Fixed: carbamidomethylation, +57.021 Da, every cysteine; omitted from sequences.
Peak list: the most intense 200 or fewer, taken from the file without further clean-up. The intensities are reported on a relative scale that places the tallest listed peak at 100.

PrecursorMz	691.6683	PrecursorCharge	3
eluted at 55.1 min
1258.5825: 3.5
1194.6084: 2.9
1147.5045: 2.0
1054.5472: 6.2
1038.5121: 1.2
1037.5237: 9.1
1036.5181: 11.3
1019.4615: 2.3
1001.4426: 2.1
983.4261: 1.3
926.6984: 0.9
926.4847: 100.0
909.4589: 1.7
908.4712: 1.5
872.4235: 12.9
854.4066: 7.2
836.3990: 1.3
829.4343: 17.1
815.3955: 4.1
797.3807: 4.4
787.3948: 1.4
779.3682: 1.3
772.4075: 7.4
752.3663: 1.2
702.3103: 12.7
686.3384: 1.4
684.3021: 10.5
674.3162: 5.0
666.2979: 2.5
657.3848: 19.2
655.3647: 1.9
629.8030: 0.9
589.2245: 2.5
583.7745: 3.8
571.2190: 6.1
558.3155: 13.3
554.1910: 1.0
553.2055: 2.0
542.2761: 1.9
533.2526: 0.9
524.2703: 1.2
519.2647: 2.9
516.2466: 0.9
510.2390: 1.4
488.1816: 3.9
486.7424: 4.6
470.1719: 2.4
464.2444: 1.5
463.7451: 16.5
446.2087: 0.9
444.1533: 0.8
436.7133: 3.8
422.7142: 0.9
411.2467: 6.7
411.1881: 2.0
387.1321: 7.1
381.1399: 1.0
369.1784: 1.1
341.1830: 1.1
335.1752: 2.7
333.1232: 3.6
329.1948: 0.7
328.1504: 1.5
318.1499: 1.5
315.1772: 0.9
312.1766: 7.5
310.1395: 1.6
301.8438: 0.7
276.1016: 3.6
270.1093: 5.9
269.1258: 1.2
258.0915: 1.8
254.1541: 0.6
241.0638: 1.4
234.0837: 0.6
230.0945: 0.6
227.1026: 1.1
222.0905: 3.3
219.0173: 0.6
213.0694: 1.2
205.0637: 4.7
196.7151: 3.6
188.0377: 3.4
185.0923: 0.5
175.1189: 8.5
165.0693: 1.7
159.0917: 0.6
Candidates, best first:
- CPETTILGM[Oxidation]QPGDVFVHR - strong, 95%
Molecular formula: C89H141N25O28S2
Calculated monoisotopic mass: 2071.9819 Da
Share of listed intensity explained: 85%
Source protein: Carbonic anhydrase (cas1, C1L335)
Assignments: 175.12 y1; 205.06 int(GM[Oxidation]); 227.10 int(PE); 230.09 a2; 258.09 b2; 270.11 int(PGD); 276.10 int(M[Oxidation]Q); 310.14 int(PET-H2O); 312.18 y2; 318.15 int(LGM[Oxidation]); 328.15 int(PET); 329.19 y5²⁺; 333.12 int(GM[Oxidation]Q); 369.18 int(PGDV); 387.13 b3; 411.25 y3; 446.21 int(LGM[Oxidation]Q); 463.75 y8²⁺; 464.24 y8²⁺ 13C; 470.17 b4-H2O; 488.18 b4; 516.25 int(PGDVF); 519.26 y9-NH3²⁺; 558.32 y4; 571.22 b5-H2O; 589.22 b5; 629.80 y11²⁺; 655.36 int(PETTIL); 657.38 y5; 674.32 a6; 684.30 b6-H2O; 686.34 y12²⁺; 702.31 b6; 772.41 y6; 797.38 b7-H2O; 815.40 b7; 829.43 y7; 854.41 b8-H2O; 872.42 b8; 908.47 y16²⁺; 909.46 y8-NH3; 926.48 y8; 1001.44 b9-H2O; 1019.46 b9; 1036.52 y9-H2O; 1037.52 y9-H2O 13C; 1054.55 y9; 1147.50 b10; 1194.61 y11-CH4SO; 1258.58 y11

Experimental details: Sample organism: Sordaria macrospora. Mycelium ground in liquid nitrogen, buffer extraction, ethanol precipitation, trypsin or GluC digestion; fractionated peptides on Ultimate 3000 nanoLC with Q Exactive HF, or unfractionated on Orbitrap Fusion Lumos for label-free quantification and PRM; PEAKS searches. The sample: strain: R19027 (wild type); genotype: wild type; genome: PRJNA391581; material: mycelium; time: 7 days; medium: BMM liquid medium; method: trypsin digestion, pH 8. The digesting enzyme was trypsin.